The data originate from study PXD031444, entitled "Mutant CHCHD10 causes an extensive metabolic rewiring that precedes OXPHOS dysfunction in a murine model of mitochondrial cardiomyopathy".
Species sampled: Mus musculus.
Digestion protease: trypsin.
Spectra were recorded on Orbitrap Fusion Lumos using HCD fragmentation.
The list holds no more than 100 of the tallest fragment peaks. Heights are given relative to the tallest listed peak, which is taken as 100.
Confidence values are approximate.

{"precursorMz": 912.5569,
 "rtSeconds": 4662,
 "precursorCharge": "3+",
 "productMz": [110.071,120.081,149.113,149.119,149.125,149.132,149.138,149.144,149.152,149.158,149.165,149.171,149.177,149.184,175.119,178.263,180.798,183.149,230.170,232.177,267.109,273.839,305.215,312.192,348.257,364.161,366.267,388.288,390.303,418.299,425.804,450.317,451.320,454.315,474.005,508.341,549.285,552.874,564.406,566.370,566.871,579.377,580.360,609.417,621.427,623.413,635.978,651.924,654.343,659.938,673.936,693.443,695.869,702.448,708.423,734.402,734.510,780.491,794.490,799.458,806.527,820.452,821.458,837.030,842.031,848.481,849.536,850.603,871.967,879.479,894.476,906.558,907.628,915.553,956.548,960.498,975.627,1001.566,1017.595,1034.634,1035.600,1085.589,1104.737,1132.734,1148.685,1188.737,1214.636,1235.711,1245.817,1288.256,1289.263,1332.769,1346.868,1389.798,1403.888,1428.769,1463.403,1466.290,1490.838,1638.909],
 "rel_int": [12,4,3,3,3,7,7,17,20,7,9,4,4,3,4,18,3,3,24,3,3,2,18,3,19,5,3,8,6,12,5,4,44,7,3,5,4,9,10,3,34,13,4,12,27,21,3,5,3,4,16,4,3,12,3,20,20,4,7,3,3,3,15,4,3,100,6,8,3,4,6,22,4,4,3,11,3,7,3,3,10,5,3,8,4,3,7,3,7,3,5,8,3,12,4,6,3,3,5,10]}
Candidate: (+304.21)-LK(+304.21)GPQITGPSLEGDLGLK(+304.21) (0.99)
Mods: a TMTpro tag on the N-terminus, a TMTpro tag on K2 and a TMTpro tag on K18
Monoisotopic mass: 2734.6415 Da
Cleavages seen: 16 of 17
From protein: AHNAK nucleoprotein (Ahnak, E9Q616)
Protein positions: 376-393
Observed mass: 2734.649 Da
Residues the ladder does not order: P4-Q5
Ions assigned:
- cleaved tag, 305.215
- a1+, 390.303
- b1+, 418.299
- b2++, 425.804
- y1+, 451.320
- b3++, 454.315
- y2+, 564.406
- b5++, 566.871
- y3+, 621.427
- b6++, 623.413
- b7++, 673.936
- b8-H2O++, 693.443
- b8++, 702.448
- y4+, 734.510
- b10++, 794.490
- b11-H2O++, 842.031
- y5+, 849.536
- b2+, 850.603
- y6+, 906.558
- b3+, 907.628
- b12++, 915.553
- y7-H2O+, 1017.595
- y7+, 1035.600
- a5+, 1104.737
- b5+, 1132.734
- y8+, 1148.685
- y9+, 1235.711
- b6+, 1245.817
- y10+, 1332.769
- b7+, 1346.868
- y11+, 1389.798
- b8+, 1403.888
- y12+, 1490.838
Likely interfering peptide: (+304.21)-SINDPEHPLTLEELNVVEQVR/3 at m/z 912.49, with y1+ 175.119, b4+ 734.402, y8+ 956.548, b6+ 960.498, y9+ 1085.589, y10+ 1214.636, y12+ 1428.769, y14+ 1638.909